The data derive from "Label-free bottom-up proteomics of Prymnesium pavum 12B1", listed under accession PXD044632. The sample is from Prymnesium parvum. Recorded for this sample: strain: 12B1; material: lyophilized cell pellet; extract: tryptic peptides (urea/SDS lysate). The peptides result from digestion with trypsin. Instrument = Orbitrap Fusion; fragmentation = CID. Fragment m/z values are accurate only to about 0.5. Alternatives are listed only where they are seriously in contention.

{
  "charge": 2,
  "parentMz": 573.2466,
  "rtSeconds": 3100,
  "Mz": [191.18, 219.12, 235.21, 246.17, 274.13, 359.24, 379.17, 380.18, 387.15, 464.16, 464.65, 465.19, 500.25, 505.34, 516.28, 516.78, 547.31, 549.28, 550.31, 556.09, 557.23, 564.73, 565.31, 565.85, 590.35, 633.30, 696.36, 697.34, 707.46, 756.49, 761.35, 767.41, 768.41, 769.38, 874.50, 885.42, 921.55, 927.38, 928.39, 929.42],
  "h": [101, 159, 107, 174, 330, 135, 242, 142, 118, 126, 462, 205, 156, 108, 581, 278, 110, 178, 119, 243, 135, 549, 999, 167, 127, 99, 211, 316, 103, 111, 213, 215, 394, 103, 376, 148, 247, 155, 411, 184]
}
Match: FAC(+57.02)AFDDTAK
Confidence: 0.99
Other candidates: none
Mods: carbamidomethylation on C3 | Mass error: -6.3 ppm | Share of listed intensity explained: 31% | Bonds covered: 5 of 9 | From protein: PCI domain-containing protein (AB1Y20_000231, A0AB34K7W8) | Location: 28-37 | Species: Prymnesium parvum | Observed mass: 1144.479 Da
Fragment ions: 191.18: a2; 219.12: b2; 379.17: b3; 464.65: y8++; 549.28: y5; 564.73: precursor-H2O++; 696.36: y6; 767.41: y7; 927.38: y8; 928.39: b8; 929.42: b8 isotope